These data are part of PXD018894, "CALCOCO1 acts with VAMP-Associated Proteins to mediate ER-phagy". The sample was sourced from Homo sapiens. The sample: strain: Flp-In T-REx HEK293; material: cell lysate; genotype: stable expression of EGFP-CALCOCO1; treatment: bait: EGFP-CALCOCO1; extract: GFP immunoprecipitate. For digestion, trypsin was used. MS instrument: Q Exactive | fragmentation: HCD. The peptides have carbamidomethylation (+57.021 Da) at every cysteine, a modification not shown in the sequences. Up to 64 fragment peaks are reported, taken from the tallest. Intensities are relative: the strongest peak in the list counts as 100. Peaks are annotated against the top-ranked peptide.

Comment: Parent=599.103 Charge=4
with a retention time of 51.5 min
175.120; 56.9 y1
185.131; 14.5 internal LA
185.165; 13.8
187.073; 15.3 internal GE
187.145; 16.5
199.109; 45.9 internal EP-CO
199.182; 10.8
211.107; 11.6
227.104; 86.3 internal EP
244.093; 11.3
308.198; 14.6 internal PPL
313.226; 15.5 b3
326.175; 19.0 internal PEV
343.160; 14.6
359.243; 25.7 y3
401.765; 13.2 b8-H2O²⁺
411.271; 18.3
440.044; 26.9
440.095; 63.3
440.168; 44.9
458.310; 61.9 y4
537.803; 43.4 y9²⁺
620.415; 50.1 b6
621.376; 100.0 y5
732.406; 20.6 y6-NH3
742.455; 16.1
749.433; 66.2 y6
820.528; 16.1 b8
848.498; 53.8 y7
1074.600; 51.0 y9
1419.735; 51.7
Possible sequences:
- KLAPPLVTLLSGEPEVQYVALR (prob. 90%)
Modified residues: none
Backbone bonds with an ion: 10 of 21
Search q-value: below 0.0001
Source protein: AP-2 complex subunit beta (AP2B1, P63010)
Taxon: Homo sapiens
Measured neutral mass: 2392.383 Da